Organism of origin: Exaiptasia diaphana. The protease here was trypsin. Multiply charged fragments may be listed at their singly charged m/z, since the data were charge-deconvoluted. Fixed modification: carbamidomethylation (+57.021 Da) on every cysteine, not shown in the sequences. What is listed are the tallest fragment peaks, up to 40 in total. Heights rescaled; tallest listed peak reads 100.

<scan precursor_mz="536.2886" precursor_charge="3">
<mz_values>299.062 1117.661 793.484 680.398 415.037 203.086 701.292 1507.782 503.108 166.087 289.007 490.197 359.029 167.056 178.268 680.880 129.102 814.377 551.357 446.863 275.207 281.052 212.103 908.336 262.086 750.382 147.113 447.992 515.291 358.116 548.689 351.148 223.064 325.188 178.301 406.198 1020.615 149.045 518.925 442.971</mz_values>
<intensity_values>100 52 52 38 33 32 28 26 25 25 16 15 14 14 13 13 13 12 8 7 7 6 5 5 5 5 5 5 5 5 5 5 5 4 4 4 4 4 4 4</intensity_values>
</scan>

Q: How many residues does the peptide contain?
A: Peptide length = 13 residues.

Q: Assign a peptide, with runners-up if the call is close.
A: VM(+15.99)NEPNILEYLKK - very high

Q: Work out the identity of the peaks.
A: 129.102 y1-H2O, 147.113 y1, 212.103 int(PN), 262.086 int(M(+15.99)N), 275.207 y2, 325.188 int(PNI), 406.198 int(LEY), 490.197 b4, 551.357 y4, 680.398 y5, 680.880 y11++, 701.292 b6, 750.382 b7-CH4SO, 793.484 y6, 814.377 b7, 1020.615 y8, 1117.661 y9, 1507.782 y12

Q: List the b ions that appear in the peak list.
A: b4, b6 and b7.

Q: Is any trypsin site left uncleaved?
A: 1, located after K12.

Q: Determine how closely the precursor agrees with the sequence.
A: Theory gives m/z 536.2885; the error is then +0.2 ppm.